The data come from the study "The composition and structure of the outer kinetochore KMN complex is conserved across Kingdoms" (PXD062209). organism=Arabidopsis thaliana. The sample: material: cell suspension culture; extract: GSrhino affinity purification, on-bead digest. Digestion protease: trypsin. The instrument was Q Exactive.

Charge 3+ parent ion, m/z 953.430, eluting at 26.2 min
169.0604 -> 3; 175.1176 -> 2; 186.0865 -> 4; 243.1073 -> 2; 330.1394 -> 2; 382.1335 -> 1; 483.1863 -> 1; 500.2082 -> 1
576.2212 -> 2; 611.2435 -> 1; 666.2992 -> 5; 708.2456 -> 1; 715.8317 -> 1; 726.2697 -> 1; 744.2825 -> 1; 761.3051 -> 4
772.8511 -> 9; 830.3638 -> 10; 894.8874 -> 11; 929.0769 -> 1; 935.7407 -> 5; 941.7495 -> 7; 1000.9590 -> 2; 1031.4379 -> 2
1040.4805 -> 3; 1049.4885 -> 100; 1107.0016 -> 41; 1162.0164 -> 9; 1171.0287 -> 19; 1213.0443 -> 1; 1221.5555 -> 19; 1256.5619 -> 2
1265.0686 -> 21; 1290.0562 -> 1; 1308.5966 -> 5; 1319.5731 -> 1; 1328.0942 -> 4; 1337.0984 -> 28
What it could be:
#1 GQGSSTQDPVLEDNVGSRPEESQGGGDR 0.99
Formula: C112H180N38O50
Monoisotopic mass: 2857.2710 Da
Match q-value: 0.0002
Organism: Arabidopsis thaliana
Ions assigned: y1 175.1176; y10 1031.4379; y13++ 666.2992; y14++ 715.8317; y15++ 772.8511; y16++ 830.3638; y17++ 894.8874; y19++ 1000.9590; y20++ 1049.4885; y21++ 1107.0016; y22++ 1171.0287; y23++ 1221.5555; y24++ 1265.0686; y25++ 1308.5966; y26++ 1337.0984; b2 186.0865; b3 243.1073; b4 330.1394; b8 761.3051; b25++ 1256.5619; y20-H2O++ 1040.4805; y22-H2O++ 1162.0164; y23-NH3++ 1213.0443; y26-H2O++ 1328.0942; b2-NH3 169.0604; b6-H2O 500.2082; b8-NH3 744.2825